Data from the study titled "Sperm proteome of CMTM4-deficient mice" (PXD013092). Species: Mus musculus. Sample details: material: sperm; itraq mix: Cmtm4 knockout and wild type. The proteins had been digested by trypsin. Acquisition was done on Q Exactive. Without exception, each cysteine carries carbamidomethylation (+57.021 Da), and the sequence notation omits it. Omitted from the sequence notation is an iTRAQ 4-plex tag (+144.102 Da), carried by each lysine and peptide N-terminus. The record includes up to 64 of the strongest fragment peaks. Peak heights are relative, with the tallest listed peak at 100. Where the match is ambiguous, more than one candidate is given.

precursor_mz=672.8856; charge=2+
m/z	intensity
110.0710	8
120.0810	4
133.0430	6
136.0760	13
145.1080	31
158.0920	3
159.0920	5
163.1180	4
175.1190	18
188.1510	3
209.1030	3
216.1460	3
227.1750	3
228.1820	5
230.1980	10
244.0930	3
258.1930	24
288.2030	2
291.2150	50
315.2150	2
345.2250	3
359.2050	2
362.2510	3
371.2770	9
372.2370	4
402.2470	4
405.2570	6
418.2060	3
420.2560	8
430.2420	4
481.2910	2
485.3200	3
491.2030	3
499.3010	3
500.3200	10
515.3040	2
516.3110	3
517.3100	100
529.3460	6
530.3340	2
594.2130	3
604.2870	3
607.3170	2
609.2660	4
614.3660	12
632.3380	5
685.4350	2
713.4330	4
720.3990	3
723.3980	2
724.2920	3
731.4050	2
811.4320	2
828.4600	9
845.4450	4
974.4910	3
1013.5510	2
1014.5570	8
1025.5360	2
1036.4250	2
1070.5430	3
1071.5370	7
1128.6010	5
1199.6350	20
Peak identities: 145.1080 is intact tag, 230.1980 is a1, 244.0930 is int EN, 258.1930 is b1, 291.2150 is y1, 371.2770 is b2, 402.2470 is y2-H2O, 420.2560 is y2, 499.3010 is y3-H2O, 500.3200 is b3, 517.3100 is y3, 614.3660 is b4, 632.3380 is y4, 685.4350 is a5, 713.4330 is b5, 731.4050 is y5, 811.4320 is b6-NH3, 828.4600 is b6, 845.4450 is y6, 974.4910 is y7, 1070.5430 is y8-NH3
Best match: LIENVDPEK
Probability: 99%
Mods: only the fixed ones
Molecular formula: C54[13C]6H101N13[15N]2O19
Mass error: +2.0 ppm
Share of listed intensity explained: 60%
Backbone bonds with an ion: 8 of 8
Organism: Mus musculus
Measured neutral mass: 1343.757 Da
Order not fixed by the main ion series: none